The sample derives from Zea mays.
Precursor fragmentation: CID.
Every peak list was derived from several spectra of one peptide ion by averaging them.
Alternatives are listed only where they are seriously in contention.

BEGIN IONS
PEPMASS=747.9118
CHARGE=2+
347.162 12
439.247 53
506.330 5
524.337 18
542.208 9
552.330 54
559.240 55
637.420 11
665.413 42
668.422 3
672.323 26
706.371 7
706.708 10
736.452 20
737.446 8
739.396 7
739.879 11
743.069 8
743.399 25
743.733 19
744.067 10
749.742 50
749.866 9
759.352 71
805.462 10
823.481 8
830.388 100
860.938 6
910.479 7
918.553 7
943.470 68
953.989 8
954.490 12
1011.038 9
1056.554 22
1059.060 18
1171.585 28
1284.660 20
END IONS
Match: PLLDLLASLPDGDR (confidence 0.99)
PTMs: none
Monoisotopic mass: 1493.8090 Da
Assigned peaks:
y8	830.388
y7	759.352
y9	943.470
y5	559.240
b5	552.330
b4	439.247
b6	665.413
y11	1171.585
y6	672.323
y10	1056.554
b7	736.452
y12	1284.660
a5	524.337
y3	347.162
a6	637.420
y5-NH3	542.208
b7+i	737.446
b8	823.481
b9-H2O	918.553